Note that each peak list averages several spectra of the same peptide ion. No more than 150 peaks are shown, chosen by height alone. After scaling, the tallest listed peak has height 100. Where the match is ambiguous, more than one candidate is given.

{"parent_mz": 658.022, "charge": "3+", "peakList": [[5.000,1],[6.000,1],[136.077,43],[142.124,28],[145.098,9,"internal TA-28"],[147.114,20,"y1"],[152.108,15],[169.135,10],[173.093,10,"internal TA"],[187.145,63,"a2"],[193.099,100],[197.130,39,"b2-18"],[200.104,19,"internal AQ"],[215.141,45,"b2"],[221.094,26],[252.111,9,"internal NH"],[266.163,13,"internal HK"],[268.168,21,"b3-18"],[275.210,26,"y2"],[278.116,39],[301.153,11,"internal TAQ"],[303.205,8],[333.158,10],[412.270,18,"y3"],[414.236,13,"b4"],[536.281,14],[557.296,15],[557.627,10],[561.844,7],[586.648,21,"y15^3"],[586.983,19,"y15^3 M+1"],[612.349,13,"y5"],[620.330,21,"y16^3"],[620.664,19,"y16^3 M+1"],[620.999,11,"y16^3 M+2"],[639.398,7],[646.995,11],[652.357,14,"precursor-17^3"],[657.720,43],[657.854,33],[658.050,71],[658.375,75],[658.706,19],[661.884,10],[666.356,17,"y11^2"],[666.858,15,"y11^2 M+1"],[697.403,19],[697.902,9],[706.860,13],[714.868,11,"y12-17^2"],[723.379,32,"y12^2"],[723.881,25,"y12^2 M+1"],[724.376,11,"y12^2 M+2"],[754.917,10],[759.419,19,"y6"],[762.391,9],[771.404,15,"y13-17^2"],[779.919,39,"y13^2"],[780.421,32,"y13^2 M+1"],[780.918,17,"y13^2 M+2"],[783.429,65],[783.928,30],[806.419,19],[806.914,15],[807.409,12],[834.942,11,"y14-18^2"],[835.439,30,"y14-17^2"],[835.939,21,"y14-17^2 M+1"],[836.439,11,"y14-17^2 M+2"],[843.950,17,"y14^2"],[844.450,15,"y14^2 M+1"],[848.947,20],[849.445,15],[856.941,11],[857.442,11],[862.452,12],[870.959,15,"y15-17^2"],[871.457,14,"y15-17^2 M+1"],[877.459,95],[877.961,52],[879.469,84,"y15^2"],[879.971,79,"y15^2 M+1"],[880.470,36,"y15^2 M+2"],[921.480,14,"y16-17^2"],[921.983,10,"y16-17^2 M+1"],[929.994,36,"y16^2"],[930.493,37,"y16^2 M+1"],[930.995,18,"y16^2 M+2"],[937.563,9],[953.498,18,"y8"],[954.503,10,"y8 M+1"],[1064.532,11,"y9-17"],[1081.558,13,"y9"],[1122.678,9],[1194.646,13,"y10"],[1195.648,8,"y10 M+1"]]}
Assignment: LTAQINHLQGHFAEHKK, confident
Share of listed intensity explained: 54%

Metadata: Taxonomy: Escherichia coli. Fragmentation method: HCD.